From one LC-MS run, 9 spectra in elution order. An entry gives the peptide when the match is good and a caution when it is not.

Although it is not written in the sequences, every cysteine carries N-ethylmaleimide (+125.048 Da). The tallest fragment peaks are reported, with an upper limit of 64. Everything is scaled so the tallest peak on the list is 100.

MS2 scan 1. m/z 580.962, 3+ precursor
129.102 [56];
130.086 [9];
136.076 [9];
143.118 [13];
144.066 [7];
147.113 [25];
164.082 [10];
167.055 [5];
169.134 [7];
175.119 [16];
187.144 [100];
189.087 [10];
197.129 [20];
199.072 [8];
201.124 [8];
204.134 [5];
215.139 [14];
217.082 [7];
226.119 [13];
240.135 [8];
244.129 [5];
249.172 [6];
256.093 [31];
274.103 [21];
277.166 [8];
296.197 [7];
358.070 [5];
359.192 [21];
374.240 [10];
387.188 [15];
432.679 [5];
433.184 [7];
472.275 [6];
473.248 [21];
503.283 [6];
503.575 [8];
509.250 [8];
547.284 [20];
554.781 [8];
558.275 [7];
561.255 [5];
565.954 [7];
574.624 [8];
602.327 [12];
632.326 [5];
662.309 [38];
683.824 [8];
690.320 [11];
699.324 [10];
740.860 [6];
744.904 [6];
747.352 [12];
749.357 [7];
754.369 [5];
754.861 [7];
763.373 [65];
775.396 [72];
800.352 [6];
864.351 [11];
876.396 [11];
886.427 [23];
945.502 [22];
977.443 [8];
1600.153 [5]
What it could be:
1. TIKEKYTEDEELNK with an M+1 precursor | very high, 99%
Peak annotations: 187.144 -> a2; 763.373 -> y12(2+); 129.102 -> y1-18; 147.113 -> y1; 197.129 -> b2-18; 215.139 -> b2; 747.352 -> y6; 690.320 -> y11-18(2+); 876.396 -> y7; 374.240 -> y3; 699.324 -> y11(2+); 130.086 -> y1-17; 136.076 -> imm. Y; 554.781 -> b9(2+); 683.824 -> b11(2+); 574.624 -> p-18(3+); 509.250 -> y12(3+); 977.443 -> y8; 754.861 -> y12-17(2+); 472.275 -> b4; 503.283 -> y4; 632.326 -> y5; 244.129 -> y2-17; 754.369 -> y12-18(2+)

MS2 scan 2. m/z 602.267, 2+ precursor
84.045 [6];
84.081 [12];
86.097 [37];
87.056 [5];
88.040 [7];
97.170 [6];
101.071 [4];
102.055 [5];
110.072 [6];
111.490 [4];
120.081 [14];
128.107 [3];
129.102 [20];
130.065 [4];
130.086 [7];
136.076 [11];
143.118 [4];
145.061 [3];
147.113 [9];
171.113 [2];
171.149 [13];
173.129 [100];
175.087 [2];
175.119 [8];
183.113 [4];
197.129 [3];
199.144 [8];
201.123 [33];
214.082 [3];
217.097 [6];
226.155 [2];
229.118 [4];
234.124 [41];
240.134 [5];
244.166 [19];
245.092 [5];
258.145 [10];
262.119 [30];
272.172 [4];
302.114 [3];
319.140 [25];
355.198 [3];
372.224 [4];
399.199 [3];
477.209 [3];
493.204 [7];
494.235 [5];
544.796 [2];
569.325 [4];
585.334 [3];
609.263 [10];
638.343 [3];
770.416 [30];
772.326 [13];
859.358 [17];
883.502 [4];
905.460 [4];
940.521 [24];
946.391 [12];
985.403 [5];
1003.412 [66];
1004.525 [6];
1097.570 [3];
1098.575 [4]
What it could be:
1. SLGSSYDW[+31.9898]TR | high, 90%
Peak annotations: 173.129 -> a2; 1003.412 -> y8; 86.097 -> imm. L/I; 201.123 -> b2; 859.358 -> y6; 772.326 -> y5; 946.391 -> y7; 136.076 -> imm. Y; 258.145 -> b3; 609.263 -> y4; 175.119 -> y1; 493.204 -> y8-18(2+); 88.040 -> imm. D; 494.235 -> y3; 240.134 -> b3-18; 985.403 -> y8-18; 143.118 -> int. LG-28; 183.113 -> b2-18; 477.209 -> y3-17; 145.061 -> int. GS; 171.113 -> int. LG

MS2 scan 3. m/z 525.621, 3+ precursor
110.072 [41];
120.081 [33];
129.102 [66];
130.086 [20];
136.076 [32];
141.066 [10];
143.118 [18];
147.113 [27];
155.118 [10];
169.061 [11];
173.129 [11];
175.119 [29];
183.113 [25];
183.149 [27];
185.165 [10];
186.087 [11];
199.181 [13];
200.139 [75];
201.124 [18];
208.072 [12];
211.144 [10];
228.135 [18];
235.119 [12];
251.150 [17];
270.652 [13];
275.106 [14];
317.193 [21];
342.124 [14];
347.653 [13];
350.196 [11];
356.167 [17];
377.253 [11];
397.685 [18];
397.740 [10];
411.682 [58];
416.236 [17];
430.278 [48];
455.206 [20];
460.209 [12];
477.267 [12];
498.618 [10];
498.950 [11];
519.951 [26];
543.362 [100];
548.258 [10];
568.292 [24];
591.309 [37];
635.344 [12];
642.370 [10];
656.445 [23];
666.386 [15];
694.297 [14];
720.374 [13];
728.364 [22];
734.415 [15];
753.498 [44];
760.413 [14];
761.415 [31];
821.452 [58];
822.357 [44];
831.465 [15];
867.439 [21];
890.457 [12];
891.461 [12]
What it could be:
1. [+26.0157]-TM[+15.9949]PHANQPILIAAR | moderate, 75%
Peak annotations: 543.362 -> y5; 411.682 -> b7(2+); 430.278 -> y4; 822.357 -> b7; 753.498 -> y7; 110.072 -> imm. H; 175.119 -> y1; 519.951 -> p-17(3+); 656.445 -> y6; 317.193 -> y3; 275.106 -> b2; 694.297 -> b6; 347.653 -> b6(2+); 460.209 -> b8(2+); 377.253 -> y7(2+); 548.258 -> int. PHANQ; 642.370 -> y12-17(2+)

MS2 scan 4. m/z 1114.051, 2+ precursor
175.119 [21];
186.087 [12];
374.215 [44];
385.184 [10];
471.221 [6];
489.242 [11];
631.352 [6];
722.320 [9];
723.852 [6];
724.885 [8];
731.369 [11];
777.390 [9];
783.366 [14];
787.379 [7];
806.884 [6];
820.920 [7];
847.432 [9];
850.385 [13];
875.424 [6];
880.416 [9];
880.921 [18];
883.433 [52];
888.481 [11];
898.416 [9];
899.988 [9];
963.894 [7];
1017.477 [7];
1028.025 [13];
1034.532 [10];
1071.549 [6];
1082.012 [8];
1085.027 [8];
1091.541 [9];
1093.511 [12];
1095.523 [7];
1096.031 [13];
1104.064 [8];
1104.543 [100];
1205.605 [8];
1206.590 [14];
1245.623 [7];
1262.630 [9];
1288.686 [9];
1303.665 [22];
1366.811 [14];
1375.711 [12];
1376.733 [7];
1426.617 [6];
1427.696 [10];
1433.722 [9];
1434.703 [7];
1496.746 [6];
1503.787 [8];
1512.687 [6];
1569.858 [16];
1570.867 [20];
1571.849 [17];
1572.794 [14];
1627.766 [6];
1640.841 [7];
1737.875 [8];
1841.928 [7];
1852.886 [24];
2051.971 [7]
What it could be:
1. NQDLNHQLSNTLSELQTNR with an M+2 precursor | high, 90%
Peak annotations: 1104.543 -> p-17(2+); 175.119 -> y1; 850.385 -> b7; 1375.711 -> y12; 1262.630 -> y11; 722.320 -> b6; 847.432 -> y7; 1737.875 -> y15-17; 1503.787 -> y13; 1104.064 -> p-18(2+); 820.920 -> y14(2+); 1245.623 -> y11-17; 1640.841 -> y14; 1017.477 -> b18-17(2+); 471.221 -> b4; 631.352 -> y5

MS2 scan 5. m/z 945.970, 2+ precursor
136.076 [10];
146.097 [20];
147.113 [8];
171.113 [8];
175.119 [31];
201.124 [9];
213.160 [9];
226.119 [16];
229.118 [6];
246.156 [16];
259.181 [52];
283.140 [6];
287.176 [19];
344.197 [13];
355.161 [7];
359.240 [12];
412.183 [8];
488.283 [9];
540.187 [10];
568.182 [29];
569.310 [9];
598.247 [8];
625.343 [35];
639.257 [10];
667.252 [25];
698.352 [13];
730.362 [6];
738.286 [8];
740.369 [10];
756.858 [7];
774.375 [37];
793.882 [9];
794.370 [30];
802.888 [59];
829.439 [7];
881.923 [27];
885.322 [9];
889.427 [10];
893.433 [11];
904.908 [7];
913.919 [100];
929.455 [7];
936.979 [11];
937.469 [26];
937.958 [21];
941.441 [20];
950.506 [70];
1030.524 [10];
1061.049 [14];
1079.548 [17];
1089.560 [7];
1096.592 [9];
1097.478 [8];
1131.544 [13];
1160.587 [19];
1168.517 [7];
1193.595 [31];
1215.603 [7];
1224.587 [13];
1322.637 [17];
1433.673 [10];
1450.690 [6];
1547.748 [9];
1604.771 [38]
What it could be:
1. [+26.0157]-IFGPQENEPLDHEIAR | moderate, 65%
Peak annotations: 950.506 -> y8; 802.888 -> y14(2+); 259.181 -> a2; 1604.771 -> y14; 774.375 -> y13(2+); 625.343 -> y5; 175.119 -> y1; 1193.595 -> y10; 941.441 -> b8; 287.176 -> b2; 1322.637 -> y11; 1079.548 -> y9; 226.119 -> int. PQ; 246.156 -> y2; 344.197 -> b3; 698.352 -> b6; 359.240 -> y3; 740.369 -> y6; 1433.673 -> y12-17; 569.310 -> b5; 1547.748 -> y13; 488.283 -> y4; 793.882 -> y14-18(2+); 201.124 -> int. LD-28; 412.183 -> int. GPQE; 598.247 -> int. PQENE; 355.161 -> int. PQE; 1450.690 -> y12; 283.140 -> int. GPQ; 229.118 -> int. LD

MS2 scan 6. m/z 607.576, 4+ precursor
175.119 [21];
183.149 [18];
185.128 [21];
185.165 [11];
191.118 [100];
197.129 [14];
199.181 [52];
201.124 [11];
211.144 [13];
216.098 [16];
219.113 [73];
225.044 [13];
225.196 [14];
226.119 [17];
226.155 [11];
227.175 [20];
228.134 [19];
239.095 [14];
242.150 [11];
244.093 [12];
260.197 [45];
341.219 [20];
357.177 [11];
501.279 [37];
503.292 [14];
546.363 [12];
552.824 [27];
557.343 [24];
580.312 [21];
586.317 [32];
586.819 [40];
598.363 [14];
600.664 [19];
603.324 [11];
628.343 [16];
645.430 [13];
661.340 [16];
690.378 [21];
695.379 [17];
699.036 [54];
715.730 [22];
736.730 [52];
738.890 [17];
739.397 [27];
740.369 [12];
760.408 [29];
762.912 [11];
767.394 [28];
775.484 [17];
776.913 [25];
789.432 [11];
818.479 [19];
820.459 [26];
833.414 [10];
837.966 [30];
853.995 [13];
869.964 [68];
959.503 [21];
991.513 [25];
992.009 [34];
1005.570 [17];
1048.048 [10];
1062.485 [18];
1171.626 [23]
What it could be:
1. FAIINEPFKM[+15.9949]DVGKGNFLEIK with an M+1 precursor | high, 90%
Peak annotations: 191.118 -> a2; 219.113 -> b2; 869.964 -> y15(2+); 699.036 -> y18(3+); 199.181 -> int. II-28; 736.730 -> y19(3+); 260.197 -> y2; 992.009 -> y17(2+) iso1; 837.966 -> y15-64(2+); 760.408 -> y20(3+); 552.824 -> y10(2+); 739.397 -> y13-17(2+); 820.459 -> y7; 991.513 -> y17(2+); 580.312 -> y15(3+); 185.128 -> int. AI; 959.503 -> y17-64(2+); 227.175 -> int. II; 341.219 -> int. IIN; 228.134 -> int. IN; 1005.570 -> y9; 216.098 -> int. NE-28; 661.340 -> y17(3+); 503.292 -> y9(2+); 244.093 -> int. NE; 357.177 -> int. INE; 1048.048 -> y18(2+)

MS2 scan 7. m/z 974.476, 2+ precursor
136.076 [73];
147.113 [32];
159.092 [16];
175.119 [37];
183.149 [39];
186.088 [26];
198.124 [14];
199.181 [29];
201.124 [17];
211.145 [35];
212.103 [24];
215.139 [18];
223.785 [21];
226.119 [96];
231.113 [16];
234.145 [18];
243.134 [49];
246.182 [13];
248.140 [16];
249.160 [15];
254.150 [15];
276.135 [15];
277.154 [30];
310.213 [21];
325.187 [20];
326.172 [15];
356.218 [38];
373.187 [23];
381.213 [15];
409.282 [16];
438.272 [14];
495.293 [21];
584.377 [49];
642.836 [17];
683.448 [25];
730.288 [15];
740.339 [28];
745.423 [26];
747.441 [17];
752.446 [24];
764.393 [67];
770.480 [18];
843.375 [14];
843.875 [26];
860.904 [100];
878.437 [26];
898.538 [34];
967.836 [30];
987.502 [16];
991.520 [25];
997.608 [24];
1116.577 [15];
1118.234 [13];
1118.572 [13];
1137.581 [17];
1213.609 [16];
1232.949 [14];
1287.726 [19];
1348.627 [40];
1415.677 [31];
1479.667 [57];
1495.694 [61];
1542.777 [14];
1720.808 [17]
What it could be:
1. QFEYCYQLYPQVLK with an M+1 precursor | low, 40%
Peak annotations: 136.076 -> imm. Y; 584.377 -> y5; 147.113 -> y1; 747.441 -> y6; 248.140 -> a2; 276.135 -> b2; 1542.777 -> y11

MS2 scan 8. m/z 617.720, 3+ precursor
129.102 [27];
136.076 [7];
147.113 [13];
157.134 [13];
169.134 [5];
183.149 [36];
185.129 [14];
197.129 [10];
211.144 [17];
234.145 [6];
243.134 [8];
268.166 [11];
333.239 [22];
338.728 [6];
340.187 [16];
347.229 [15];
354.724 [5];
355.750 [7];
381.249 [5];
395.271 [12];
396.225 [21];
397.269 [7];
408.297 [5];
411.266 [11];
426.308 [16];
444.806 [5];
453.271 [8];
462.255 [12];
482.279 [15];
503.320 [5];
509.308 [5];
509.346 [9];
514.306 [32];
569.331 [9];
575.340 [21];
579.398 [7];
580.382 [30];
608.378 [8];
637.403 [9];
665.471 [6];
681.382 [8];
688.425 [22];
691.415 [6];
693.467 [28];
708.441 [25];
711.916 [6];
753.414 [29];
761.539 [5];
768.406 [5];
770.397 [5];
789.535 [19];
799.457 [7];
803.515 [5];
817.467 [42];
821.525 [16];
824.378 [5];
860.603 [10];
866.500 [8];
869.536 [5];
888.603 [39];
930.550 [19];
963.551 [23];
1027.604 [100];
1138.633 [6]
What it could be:
1. [+26.0157]-LGLLRPIVPISYGVLSK | low, 60%
Peak annotations: 888.603 -> b8; 753.414 -> y7; 129.102 -> y1-18; 963.551 -> y9; 789.535 -> b7; 482.279 -> y9(2+); 347.229 -> y3; 147.113 -> y1; 395.271 -> b7(2+); 197.129 -> b2; 860.603 -> a8; 866.500 -> y8; 136.076 -> imm. Y; 579.398 -> b5; 234.145 -> y2; 338.728 -> b6(2+); 444.806 -> b8(2+); 169.134 -> a2; 503.320 -> y5; 761.539 -> a7

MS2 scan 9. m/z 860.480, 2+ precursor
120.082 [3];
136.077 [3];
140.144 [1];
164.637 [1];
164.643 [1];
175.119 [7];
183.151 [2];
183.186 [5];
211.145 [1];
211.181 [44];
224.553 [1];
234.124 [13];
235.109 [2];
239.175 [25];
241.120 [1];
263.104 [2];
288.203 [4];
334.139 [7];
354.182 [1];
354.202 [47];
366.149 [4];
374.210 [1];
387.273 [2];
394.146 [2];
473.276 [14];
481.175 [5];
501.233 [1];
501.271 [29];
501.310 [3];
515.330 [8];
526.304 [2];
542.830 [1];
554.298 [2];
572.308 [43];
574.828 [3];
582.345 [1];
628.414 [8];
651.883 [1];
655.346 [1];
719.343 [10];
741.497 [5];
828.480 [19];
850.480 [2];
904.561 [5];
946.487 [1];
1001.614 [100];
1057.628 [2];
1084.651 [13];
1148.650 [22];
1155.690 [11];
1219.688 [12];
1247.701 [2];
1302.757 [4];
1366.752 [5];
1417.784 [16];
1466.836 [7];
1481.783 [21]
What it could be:
1. [+26.0157]-IVDFAM[+15.9949]PYLIQVLR | high, 90%
Peak annotations: 1001.614 -> y8; 354.202 -> b3; 211.181 -> a2; 572.308 -> b5; 501.271 -> b4; 239.175 -> b2; 1148.650 -> y9; 1481.783 -> y12; 828.480 -> p-64(2+); 1417.784 -> y12-64; 473.276 -> a4; 1084.651 -> y9-64; 1219.688 -> y10; 1155.690 -> y10-64; 719.343 -> b6; 628.414 -> y5; 515.330 -> y4; 175.119 -> y1; 334.139 -> int. DFA; 481.175 -> int. DFAM[+15.9949]; 741.497 -> y6; 904.561 -> y7; 1366.752 -> y11; 288.203 -> y2; 366.149 -> int. FAM[+15.9949]; 1302.757 -> y11-64; 501.310 -> y8(2+); 136.077 -> imm. Y; 120.082 -> imm. F; 574.828 -> y9(2+); 554.298 -> b5-18; 387.273 -> y3; 263.104 -> int. DF; 235.109 -> int. DF-28; 542.830 -> y9-64(2+); 374.210 -> int. PYL; 655.346 -> b6-64

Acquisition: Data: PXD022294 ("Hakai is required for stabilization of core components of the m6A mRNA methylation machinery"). Derived from Drosophila melanogaster. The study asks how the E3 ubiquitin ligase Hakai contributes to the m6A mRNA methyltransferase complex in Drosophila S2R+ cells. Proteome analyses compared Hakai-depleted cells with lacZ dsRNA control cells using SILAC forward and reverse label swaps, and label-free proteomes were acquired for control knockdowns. Recorded for this sample: strain: S2R+; material: cells; genotype: control knockdown (lacZ dsRNA). The protease here was trypsin. Data were collected with HCD fragmentation on Q Exactive Plus.